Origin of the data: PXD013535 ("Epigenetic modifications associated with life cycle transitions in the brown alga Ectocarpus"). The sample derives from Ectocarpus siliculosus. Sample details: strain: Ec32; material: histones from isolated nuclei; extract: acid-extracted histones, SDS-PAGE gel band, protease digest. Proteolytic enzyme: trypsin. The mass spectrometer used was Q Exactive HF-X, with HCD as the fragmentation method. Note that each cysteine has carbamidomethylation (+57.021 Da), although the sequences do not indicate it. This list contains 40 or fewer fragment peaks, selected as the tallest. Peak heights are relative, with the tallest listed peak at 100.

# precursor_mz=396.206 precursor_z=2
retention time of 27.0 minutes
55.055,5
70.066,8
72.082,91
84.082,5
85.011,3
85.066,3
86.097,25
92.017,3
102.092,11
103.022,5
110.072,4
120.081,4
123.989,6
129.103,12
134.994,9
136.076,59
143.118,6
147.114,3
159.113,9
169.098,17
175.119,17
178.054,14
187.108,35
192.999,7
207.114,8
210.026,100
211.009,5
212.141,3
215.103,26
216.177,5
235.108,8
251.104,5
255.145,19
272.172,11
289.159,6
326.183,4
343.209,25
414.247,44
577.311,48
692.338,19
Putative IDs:
1. VDYAAPR (0.99)
Monoisotopic mass: 790.3974 Da
Intensity explained: 64%
Cleavages seen: 6 of 6
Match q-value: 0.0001
Stretches of unproven order: none
Peak labels:
175.119	y(1) +R
272.172	y(2) +P
343.209	y(3) +A
414.247	y(4) +A
577.311	y(5) +Y
289.159	y(5)^2+
692.338	y(6) +D
215.103	b(2) +VD
255.145	y(2)-NH3
326.183	y(3)-NH3
187.108	a(2)
169.098	AP internal
207.114	YA-CO internal
235.108	YA internal
70.066	imm P
72.082	imm V
136.076	imm Y